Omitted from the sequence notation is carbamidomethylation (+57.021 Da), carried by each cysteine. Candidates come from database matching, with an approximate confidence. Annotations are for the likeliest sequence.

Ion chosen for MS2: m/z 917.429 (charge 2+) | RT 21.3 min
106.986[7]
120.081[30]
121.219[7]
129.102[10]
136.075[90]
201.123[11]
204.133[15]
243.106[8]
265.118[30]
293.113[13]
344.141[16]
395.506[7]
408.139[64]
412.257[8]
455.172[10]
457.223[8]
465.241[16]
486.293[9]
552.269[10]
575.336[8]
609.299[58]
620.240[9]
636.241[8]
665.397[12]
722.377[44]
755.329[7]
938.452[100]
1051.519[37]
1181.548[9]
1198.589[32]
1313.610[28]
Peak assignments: imm F (120.081), y1-H2O (129.102), imm Y (136.075), internal IS (201.123), y2 (204.133), a2 (265.118), b2 (293.113), internal DLD (344.141), b3 (408.139), y5 (465.241), y6 (552.269), y7 (609.299), b5 (636.241), y8 (722.377), y10 (938.452), y11 (1051.519), y12 (1198.589), y13 (1313.610)
Call: YEDLDFISEIGSGGFGK (almost certain)
Mods: none; Calculated monoisotopic mass: 1832.8469 Da; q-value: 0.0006; From protein: Probable serine/threonine-protein kinase kinX (kinX, Q23915); Protein's organism: Dictyostelium discoideum; Residues whose order the peaks leave open: Y1-E2, S8-E9, G13-F15, G16-K17

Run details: Species in the dataset: Dictyostelium discoideum and Salmonella enterica subsp. enterica serovar Typhimurium str. 14028S. Sample details: fraction: gel slice 2. Proteolytic enzyme: trypsin. Tandem mass spectra were obtained on Q Exactive by means of HCD fragmentation.